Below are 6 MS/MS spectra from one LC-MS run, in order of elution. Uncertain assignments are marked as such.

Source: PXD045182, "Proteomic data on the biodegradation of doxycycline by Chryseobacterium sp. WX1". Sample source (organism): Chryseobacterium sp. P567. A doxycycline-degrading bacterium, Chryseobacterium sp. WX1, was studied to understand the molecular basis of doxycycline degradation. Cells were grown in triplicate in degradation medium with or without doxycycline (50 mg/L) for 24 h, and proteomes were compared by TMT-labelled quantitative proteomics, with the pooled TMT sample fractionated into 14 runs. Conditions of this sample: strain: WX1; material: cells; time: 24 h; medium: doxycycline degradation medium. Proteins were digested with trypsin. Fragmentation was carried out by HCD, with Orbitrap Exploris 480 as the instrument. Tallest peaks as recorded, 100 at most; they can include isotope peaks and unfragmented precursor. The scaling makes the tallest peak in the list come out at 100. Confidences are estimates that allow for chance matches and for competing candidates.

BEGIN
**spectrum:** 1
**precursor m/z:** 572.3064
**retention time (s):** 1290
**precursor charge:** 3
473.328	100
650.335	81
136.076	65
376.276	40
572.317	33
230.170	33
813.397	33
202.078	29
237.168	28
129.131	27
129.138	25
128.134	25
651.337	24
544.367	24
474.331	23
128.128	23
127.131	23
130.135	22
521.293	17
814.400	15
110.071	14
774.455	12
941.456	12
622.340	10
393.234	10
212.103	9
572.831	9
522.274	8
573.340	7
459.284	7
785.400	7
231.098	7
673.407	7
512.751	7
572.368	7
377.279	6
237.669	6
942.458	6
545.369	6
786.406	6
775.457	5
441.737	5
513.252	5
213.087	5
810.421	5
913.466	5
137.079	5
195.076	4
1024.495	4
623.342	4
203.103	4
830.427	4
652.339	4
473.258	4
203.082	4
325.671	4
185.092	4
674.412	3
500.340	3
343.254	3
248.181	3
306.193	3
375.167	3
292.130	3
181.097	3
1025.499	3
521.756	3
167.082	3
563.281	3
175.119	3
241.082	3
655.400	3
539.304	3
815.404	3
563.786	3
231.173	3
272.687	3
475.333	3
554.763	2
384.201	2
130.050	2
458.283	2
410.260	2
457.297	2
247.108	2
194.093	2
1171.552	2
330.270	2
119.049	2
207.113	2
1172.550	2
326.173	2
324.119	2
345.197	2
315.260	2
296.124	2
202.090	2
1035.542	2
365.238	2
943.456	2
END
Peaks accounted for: 376.28 y1, 473.33 y2, 237.17 y2^2, 544.37 y3, 272.69 y3^2, 673.41 y4, 774.46 y5, 393.23 b1, 521.29 b2, 650.34 b3, 813.40 b4, 941.46 b5, 1171.55 b7, 655.40 y4-18, 1024.50 b6-18, 365.24 a1, 622.34 a3, 785.40 a4, 913.47 a5, 203.10 internal-TE-28, 213.09 internal-TE-18, 231.10 internal-TE, 292.13 internal-YQ, 136.08 immonium Y, 230.17 intact tag, 127.13 reporter ion, 128.13 reporter ion, 128.13 reporter ion, 129.13 reporter ion, 129.14 reporter ion, 130.14 reporter ion, 137.08 immonium Y+i, 231.17 intact tag+i, 237.67 y2^2+i, 377.28 y1+i, 474.33 y2+i, 475.33 y2+2i, 545.37 y3+i, 623.34 a3+i, 651.34 b3+i, 652.34 b3+2i, 674.41 y4+i, 775.46 y5+i, 786.41 a4+i, 814.40 b4+i, 815.40 b4+2i, 942.46 b5+i, 943.46 b5+2i, 1025.50 b6-18+i, 1172.55 b7+i
Peptide call: (+229.16)-YQQ(+0.98)YQTEAPK(+229.16)
How sure: moderate
Next best: (+229.16)-YQ(+0.98)QYQTEAPK(+229.16) [very low]

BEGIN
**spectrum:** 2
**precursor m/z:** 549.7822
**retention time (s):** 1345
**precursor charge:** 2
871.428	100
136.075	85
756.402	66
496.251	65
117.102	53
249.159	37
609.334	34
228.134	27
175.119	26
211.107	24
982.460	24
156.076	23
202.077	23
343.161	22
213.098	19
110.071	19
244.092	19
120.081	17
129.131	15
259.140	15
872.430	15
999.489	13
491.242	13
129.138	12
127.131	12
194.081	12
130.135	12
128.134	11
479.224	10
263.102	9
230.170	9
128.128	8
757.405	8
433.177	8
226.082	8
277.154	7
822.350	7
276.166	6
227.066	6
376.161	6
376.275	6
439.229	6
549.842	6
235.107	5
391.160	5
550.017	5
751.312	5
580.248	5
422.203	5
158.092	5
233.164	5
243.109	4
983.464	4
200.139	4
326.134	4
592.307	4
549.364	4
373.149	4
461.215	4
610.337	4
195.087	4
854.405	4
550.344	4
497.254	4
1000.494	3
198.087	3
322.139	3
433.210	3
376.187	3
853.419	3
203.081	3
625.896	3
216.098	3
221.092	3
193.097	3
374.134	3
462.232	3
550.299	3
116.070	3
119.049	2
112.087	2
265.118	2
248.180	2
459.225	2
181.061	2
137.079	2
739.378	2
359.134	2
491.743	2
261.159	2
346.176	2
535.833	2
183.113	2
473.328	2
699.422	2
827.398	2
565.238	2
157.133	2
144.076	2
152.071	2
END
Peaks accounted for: 175.12 y1, 276.17 y2, 439.23 y3, 496.25 y4, 609.33 y5, 756.40 y6, 871.43 y7, 999.49 y8, 228.13 b2, 343.16 b3, 158.09 y1-17, 259.14 y2-17, 422.20 y3-17, 479.22 y4-17, 592.31 y5-17, 739.38 y6-17, 853.42 y7-18, 854.41 y7-17, 982.46 y8-17, 491.24 y8-18^2, 211.11 b2-17, 326.13 b3-17, 200.14 a2, 193.10 internal-GY-28, 216.10 internal-QD-28, 221.09 internal-GY, 233.16 internal-FI-28, 235.11 internal-DF-28, 244.09 internal-QD, 261.16 internal-FI, 263.10 internal-DF, 265.12 internal-YT, 322.14 internal-GYT, 376.19 internal-DFI, 391.16 internal-QDF, 433.21 internal-DFIG, 112.09 immonium R-17, 120.08 immonium F, 136.08 immonium Y, 127.13 reporter ion, 128.13 reporter ion, 128.13 reporter ion, 129.13 reporter ion, 129.14 reporter ion, 130.14 reporter ion, 137.08 immonium Y+i, 491.74 y8-18^2+i, 497.25 y4+i, 610.34 y5+i, 757.41 y6+i, 872.43 y7+i, 983.46 y8-17+i, 1000.49 y8+i
Peptide call: VQDFIGYTR
How sure: very high
Next best: n/a

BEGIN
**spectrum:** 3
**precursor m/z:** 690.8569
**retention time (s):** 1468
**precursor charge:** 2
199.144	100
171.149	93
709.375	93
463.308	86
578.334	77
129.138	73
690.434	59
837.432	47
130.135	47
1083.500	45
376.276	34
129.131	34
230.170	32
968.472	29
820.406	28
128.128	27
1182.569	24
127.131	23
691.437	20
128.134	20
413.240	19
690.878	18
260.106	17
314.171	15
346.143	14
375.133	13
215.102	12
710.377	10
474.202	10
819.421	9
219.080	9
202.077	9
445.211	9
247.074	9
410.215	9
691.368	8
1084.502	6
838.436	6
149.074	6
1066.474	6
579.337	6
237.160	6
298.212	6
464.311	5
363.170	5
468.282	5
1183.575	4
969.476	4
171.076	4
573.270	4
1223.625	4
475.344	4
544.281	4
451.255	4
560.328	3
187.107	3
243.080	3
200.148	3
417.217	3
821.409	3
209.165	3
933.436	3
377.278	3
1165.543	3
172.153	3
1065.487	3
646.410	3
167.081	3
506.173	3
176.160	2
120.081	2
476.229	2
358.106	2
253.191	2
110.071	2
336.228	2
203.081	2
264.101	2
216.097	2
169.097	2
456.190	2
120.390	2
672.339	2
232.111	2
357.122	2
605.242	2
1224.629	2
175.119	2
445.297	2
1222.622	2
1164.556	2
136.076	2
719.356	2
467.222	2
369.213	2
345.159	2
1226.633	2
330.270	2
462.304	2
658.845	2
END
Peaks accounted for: 376.28 y1, 463.31 y2, 578.33 y3, 709.38 y4, 837.43 y5, 968.47 y6, 1083.50 y7, 1182.57 y8, 199.14 b2, 298.21 b3, 413.24 b4, 544.28 b5, 672.34 b6, 445.30 y2-18, 560.33 y3-18, 691.37 y4-18, 819.42 y5-18, 820.41 y5-17, 410.22 y5-18^2, 476.23 y6-17^2, 1065.49 y7-18, 1066.47 y7-17, 1164.56 y8-18, 1165.54 y8-17, 171.15 a2, 187.11 internal-VD-28, 215.10 internal-VD, 219.08 internal-DM-28, 232.11 internal-MQ-28, 247.07 internal-DM, 260.11 internal-MQ, 314.17 internal-VVD, 346.14 internal-VDM, 375.13 internal-DMQ, 445.21 internal-VVDM, 474.20 internal-VDMQ, 506.17 internal-DMQM, 230.17 intact tag, 127.13 reporter ion, 128.13 reporter ion, 128.13 reporter ion, 129.13 reporter ion, 129.14 reporter ion, 130.14 reporter ion, 172.15 a2+i, 200.15 b2+i, 377.28 y1+i, 464.31 y2+i, 579.34 y3+i, 710.38 y4+i, 821.41 y5-17+i, 838.44 y5+i, 969.48 y6+i, 1084.50 y7+i, 1183.58 y8+i
Peptide call: VVVDMQMDSK(+229.16)
How sure: very high
Next best: n/a

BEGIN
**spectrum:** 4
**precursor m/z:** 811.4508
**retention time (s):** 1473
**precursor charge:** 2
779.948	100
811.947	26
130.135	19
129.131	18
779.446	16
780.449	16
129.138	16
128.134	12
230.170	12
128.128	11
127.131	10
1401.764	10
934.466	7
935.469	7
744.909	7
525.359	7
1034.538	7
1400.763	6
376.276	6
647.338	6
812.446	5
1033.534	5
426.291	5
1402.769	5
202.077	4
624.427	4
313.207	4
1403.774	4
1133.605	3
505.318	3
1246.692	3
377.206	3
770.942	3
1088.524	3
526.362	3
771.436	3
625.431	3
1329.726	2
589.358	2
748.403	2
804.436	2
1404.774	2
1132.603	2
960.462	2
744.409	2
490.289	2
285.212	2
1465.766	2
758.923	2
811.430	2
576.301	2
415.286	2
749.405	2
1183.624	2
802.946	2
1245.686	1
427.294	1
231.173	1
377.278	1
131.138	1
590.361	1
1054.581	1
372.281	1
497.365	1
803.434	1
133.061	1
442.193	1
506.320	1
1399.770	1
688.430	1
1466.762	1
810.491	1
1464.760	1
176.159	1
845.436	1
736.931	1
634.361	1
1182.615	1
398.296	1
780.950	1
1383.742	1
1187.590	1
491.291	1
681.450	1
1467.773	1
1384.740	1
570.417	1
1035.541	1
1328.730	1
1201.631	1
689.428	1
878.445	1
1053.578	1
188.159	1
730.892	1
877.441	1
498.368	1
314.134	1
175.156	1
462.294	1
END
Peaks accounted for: 376.28 y1, 505.32 y2, 634.36 y3, 748.40 y4, 877.44 y5, 934.47 y6, 1033.53 y7, 1132.60 y8, 1245.69 y9, 377.21 b1, 490.29 b2, 589.36 b3, 688.43 b4, 426.29 b2-64, 525.36 b3-64, 624.43 b4-64, 681.45 b5-64, 810.49 b6-64, 1053.58 b8-64, 1182.62 b9-64, 462.29 a2, 779.45 p-64^2, 230.17 intact tag, 127.13 reporter ion, 128.13 reporter ion, 128.13 reporter ion, 129.13 reporter ion, 129.14 reporter ion, 130.14 reporter ion, 131.14 reporter ion, 231.17 intact tag+i, 377.28 y1+i, 427.29 b2-64+i, 491.29 b2+i, 506.32 y2+i, 526.36 b3-64+i, 590.36 b3+i, 625.43 b4-64+i, 689.43 b4+i, 749.41 y4+i, 878.45 y5+i, 935.47 y6+i, 1034.54 y7+i, 1035.54 y7+2i
Peptide call: (+229.16)-M(+15.99)LVVGENEEK(+229.16)
How sure: moderate
Next best: (+229.16)-M(+15.99)IVVGENEEK(+229.16) [very low]

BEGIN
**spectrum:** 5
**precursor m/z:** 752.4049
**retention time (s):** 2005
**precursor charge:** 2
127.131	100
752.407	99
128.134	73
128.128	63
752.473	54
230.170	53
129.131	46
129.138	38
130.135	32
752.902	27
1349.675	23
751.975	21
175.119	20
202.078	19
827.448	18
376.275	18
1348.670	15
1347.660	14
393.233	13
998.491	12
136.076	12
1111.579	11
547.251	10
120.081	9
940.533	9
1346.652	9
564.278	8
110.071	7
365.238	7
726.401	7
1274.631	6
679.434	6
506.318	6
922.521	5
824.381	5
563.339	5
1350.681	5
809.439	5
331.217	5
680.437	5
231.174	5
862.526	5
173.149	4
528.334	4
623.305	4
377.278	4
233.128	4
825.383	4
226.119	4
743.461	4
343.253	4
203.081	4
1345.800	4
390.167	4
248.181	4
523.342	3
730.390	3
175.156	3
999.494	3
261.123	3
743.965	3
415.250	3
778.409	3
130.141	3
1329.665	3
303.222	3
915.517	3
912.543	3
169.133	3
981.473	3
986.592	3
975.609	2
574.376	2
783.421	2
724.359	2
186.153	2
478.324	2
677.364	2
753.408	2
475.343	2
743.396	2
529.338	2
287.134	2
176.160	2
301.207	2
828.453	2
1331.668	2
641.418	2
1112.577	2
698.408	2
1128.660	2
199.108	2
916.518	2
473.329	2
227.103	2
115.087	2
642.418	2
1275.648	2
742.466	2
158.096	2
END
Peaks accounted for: 175.12 y1, 564.28 y4, 677.36 y5, 778.41 y6, 998.49 y8, 1111.58 y9, 393.23 b1, 506.32 b2, 563.34 b3, 726.40 b4, 827.45 b5, 940.53 b6, 287.13 y2-17, 547.25 y4-17, 981.47 y8-17, 809.44 b5-18, 922.52 b6-18, 365.24 a1, 478.32 a2, 698.41 a4, 912.54 a6, 743.40 p-18^2, 752.41 p^2, 390.17 internal-PYE, 136.08 immonium Y, 230.17 intact tag, 127.13 reporter ion, 128.13 reporter ion, 128.13 reporter ion, 129.13 reporter ion, 129.14 reporter ion, 130.14 reporter ion, 130.14 reporter ion, 231.17 intact tag+i, 752.90 p^2+i, 753.41 p^2+2i, 828.45 b5+i, 999.49 y8+i, 1112.58 y9+i
Peptide call: (+229.16)-YLGYTIPYER
How sure: very high
Next best: n/a

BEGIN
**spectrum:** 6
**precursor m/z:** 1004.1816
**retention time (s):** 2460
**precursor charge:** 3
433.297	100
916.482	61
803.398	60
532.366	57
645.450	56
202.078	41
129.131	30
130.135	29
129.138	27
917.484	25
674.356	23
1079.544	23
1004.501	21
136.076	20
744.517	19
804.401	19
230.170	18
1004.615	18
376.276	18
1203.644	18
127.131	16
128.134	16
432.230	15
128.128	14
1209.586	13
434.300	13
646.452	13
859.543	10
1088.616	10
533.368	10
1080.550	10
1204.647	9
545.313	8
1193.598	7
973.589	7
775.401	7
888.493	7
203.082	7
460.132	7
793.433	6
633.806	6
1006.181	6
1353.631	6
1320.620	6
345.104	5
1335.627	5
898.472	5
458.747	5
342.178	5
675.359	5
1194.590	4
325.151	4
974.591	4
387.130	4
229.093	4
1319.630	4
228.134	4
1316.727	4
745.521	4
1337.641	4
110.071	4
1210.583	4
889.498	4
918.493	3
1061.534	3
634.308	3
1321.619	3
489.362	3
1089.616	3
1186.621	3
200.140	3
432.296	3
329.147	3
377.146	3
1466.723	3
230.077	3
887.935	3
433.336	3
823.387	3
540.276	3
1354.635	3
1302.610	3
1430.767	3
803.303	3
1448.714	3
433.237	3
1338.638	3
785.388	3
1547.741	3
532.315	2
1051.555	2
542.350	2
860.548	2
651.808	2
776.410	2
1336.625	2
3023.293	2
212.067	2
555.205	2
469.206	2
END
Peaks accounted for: 376.28 y1, 433.30 y2, 432.23 b2, 545.31 b3, 674.36 b4, 803.40 b5, 916.48 b6, 1079.54 b7, 1193.60 b8, 1337.64 b10, 785.39 b5-18, 898.47 b6-18, 1061.53 b7-18, 1319.63 b10-18, 1320.62 b10-17, 1547.74 b12-18, 775.40 a5, 888.49 a6, 1051.56 a7, 200.14 internal-NL-28, 228.13 internal-NL, 230.08 internal-N(+0.98)N, 329.15 internal-NDV, 345.10 internal-DDN, 460.13 internal-DDND, 136.08 immonium Y, 230.17 intact tag, 127.13 reporter ion, 128.13 reporter ion, 128.13 reporter ion, 129.13 reporter ion, 129.14 reporter ion, 130.14 reporter ion, 433.24 b2+i, 434.30 y2+i, 675.36 b4+i, 776.41 a5+i, 804.40 b5+i, 889.50 a6+i, 917.48 b6+i, 918.49 b6+2i, 1080.55 b7+i, 1321.62 b10-17+i, 1338.64 b10+i
Peptide call: (+229.16)-SDLEEIYNGSLN(+0.98)NLDDNDVLIGK(+229.16) selected as M+1
How sure: low
Next best: (+229.16)-SDLEEIYNGSLNN(+0.98)LDDNDVLIGK(+229.16) selected as M+1 [very low]; (+229.16)-SDLEEIYNGSLNNLDDN(+0.98)DVLIGK(+229.16) selected as M+1 [very low]